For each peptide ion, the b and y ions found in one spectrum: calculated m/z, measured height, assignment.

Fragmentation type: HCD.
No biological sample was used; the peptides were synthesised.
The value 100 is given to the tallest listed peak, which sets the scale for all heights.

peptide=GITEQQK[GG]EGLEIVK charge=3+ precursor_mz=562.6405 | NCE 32
147.113	48	y1
171.113	62	b2
246.181	48	y2
272.160	9	b3
359.265	23	y3
488.308	24	y4
515.301	20	y8++
579.330	8	y9++
601.392	12	y5
643.359	12	y10++
657.320	8	b6
658.413	100	y6
707.880	7	y11++
758.404	44	y12++
787.456	90	y7
1029.594	41	y8
1157.652	24	y9
1285.711	9	y10

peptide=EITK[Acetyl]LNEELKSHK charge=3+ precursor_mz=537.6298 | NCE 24
147.113	1	y1
243.134	6	b2
371.204	3	y3
435.732	3	b7++
492.759	35	y8++
549.301	70	y9++
634.354	39	y10++
684.878	100	y11++
732.888	3	b12++
741.425	1	y6
870.468	1	y7
1097.595	1	y9

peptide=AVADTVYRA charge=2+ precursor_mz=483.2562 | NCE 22
171.113	43	b2
242.150	9	b3
246.156	2	y2
357.177	5	b4
398.203	2	y7++
409.219	9	y3
438.732	4	b8++
447.738	3	y8++
458.225	3	b5
508.288	8	y4
557.293	2	b6
609.336	15	y5
724.362	24	y6
795.400	100	y7

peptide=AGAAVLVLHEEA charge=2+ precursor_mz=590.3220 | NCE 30
129.066	3	b2
200.103	89	b3
271.140	100	b4
348.140	3	y3
370.208	40	b5
405.721	1	y7++
483.293	16	b6
485.199	71	y4
582.361	5	b7
598.283	51	y5
695.445	2	b8
697.352	51	y6
810.436	97	y7
832.504	2	b9
909.504	52	y8
961.547	3	b10
980.541	8	y9
1090.589	2	b11
1108.600	4	y11

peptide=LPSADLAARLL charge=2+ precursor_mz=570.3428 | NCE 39
132.102	2	y1
211.144	17	b2
245.186	3	y2
298.176	6	b3
401.287	5	y3
448.253	3	b9++
472.324	18	y4
484.240	6	b5
504.795	2	b10++
513.801	20	y10++
543.361	45	y5
656.445	57	y6
771.472	36	y7
842.509	41	y8
929.541	100	y9
1026.594	17	y10

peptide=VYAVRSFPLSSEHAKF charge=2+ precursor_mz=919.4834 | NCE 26
263.139	2	b2
294.181	13	y2
334.176	1	b3
365.218	7	y3
502.277	9	y4
589.346	2	b5
631.320	2	y5
718.352	2	y6
737.378	33	b13++
772.896	46	b14++
788.418	3	y14++
805.384	3	y7
823.446	9	b7
836.944	100	b15++
1015.521	7	y9
1033.583	5	b9
1120.615	3	b10
1207.647	3	b11
1249.621	2	y11
1336.690	13	b12
1473.749	5	b13
1544.786	6	b14

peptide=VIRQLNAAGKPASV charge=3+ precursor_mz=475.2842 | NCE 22
118.086	9	y1
205.118	6	y2
213.160	8	b2
249.163	1	b4++
305.705	6	b5++
315.184	11	y7++
350.703	9	y8++
362.727	42	b6++
369.261	3	b3
373.208	21	y4
398.245	51	b7++
407.725	5	y9++
433.764	12	b8++
464.267	1	y10++
497.319	7	b4
501.303	4	y5
558.325	100	y6
606.346	48	y12++
610.404	18	b5
629.362	56	y7
653.883	12	b13++
662.888	14	y13++
700.399	27	y8
724.446	15	b6
795.484	12	b7
814.442	7	y9
866.521	2	b8

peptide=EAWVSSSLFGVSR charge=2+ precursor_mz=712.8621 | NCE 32
175.119	4	y1
201.087	6	b2
262.151	8	y2
361.219	2	y3
387.166	27	b3
418.241	12	y4
486.235	5	b4
565.309	15	y5
573.267	1	b5
678.393	8	y6
765.425	14	y7
852.457	26	y8
939.489	100	y9
1038.558	35	y10
1224.637	4	y11

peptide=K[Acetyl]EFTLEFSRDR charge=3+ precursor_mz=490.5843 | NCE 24
175.119	4	y1
300.155	13	b2
340.677	4	y5++
405.199	2	y6++
447.224	4	b3
461.741	4	y7++
512.265	16	y8++
585.799	100	y9++
648.317	2	b10++
650.320	40	y10++

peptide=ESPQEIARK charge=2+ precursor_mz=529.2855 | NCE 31
147.113	1	y1
217.082	3	b2
303.214	2	y2
372.722	2	y6++
374.251	7	y3
421.248	100	y7++
464.764	11	y8++
487.335	10	y4
616.378	17	y5
744.436	8	y6
841.489	15	y7
911.458	1	b8

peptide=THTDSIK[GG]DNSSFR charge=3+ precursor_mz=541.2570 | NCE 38
175.119	25	y1
239.114	100	b2
322.187	13	y2
340.162	15	b3
409.219	31	y3
455.188	20	b4
484.233	5	y7++
496.251	50	y4
542.221	31	b5
610.294	72	y5
655.305	16	b6
725.321	98	y6
967.459	26	y7
1080.543	4	y8

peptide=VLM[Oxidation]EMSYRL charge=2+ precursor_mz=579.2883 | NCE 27
132.102	2	y1
213.160	32	b2
288.203	5	y2
360.195	15	b3
451.266	9	y3
473.212	60	y7++
489.238	9	b4
513.741	5	b8++
529.754	40	y8++
538.298	37	y4
620.278	3	b5
669.339	37	y5
798.381	74	y6
945.417	100	y7
1058.501	10	y8

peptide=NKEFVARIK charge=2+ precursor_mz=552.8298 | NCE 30
147.113	13	y1
260.197	5	y2
372.188	24	b3
416.298	9	y3
423.235	12	b7++
431.761	3	y7++
479.777	7	b8++
487.335	31	y4
495.808	28	y8++
519.256	15	b4
586.404	30	y5
618.325	8	b5
689.362	3	b6
733.472	100	y6
845.463	9	b7
862.515	32	y7
958.547	6	b8
990.609	3	y8

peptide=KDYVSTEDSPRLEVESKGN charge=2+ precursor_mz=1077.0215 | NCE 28
244.129	21	b2
318.177	16	y3
405.209	33	y4
407.193	14	b3
506.261	30	b4
534.252	10	y5
593.293	9	b5
633.320	10	y6
694.341	6	b6
760.865	2	b13++
762.363	3	y7
810.399	2	b14++
823.383	9	b7
824.395	10	y15++
873.929	6	y16++
874.921	10	b15++
918.437	8	b16++
938.410	47	b8
955.461	50	y17++
982.484	100	b17++
1010.995	51	b18++
1012.974	24	y18++
1025.442	7	b9
1128.601	14	y10
1215.633	33	y11
1330.660	9	y12
1459.702	6	y13
1520.723	2	b13
1560.750	2	y14
1647.782	2	y15